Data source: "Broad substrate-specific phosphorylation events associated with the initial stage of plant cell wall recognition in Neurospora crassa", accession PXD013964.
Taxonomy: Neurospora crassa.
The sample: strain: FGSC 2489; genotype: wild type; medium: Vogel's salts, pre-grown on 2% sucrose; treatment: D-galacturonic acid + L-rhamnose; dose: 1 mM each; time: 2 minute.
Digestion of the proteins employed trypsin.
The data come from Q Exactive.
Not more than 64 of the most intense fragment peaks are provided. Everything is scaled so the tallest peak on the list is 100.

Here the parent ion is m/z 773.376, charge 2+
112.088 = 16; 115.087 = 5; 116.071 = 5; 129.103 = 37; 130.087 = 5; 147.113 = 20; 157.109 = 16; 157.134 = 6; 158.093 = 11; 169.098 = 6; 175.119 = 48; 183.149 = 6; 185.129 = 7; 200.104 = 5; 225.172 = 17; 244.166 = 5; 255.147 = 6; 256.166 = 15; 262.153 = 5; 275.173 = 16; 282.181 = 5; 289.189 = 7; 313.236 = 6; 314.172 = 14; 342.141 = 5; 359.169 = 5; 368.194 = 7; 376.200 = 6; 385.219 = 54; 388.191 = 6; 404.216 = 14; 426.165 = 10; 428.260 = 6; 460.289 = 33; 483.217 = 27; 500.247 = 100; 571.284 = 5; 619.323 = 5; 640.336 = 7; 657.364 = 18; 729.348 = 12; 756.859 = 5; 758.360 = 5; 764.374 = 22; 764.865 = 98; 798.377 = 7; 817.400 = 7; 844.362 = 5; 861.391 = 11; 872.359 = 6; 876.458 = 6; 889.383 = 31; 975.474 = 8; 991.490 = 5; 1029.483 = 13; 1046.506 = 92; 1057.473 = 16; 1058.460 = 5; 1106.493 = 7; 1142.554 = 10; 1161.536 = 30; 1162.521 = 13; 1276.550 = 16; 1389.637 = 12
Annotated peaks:
  112.088 immonium R-NH3
  157.109 y1-H2O+
  157.134 int AL-CO
  158.093 y1-NH3+
  169.098 int PA
  175.119 y1+
  185.129 int AL
  262.153 y2+
  282.181 int PAL
  359.169 y3-NH3+
  368.194 b3-NH3+
  376.200 y3+
  385.219 b3+
  483.217 b4-NH3+
  500.247 b4+
  571.284 b5+
  640.336 y6-NH3+
  657.364 y6+
  729.348 b7+
  764.374 precursor-H2O++
  764.865 precursor-NH3++
  817.400 y7+
  861.391 a8+
  872.359 b8-NH3+
  889.383 b8+
  975.474 y9+
  1029.483 y10-NH3+
  1046.506 y10+
  1057.473 b10+
  1161.536 y11+
  1276.550 y12+
  1389.637 y13+
Ranked matches:
  RLDDASAC[+57.0215]PALNSR [near certain]
PTMs: carbamidomethylation on C8 | Formula: C61H104N22O23S | Monoisotopic mass: 1544.7365 Da | Share of listed intensity explained: 70% | Bond coverage: 11 of 13 | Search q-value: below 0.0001 | Organism: Neurospora crassa | Measured neutral mass: 1544.737 Da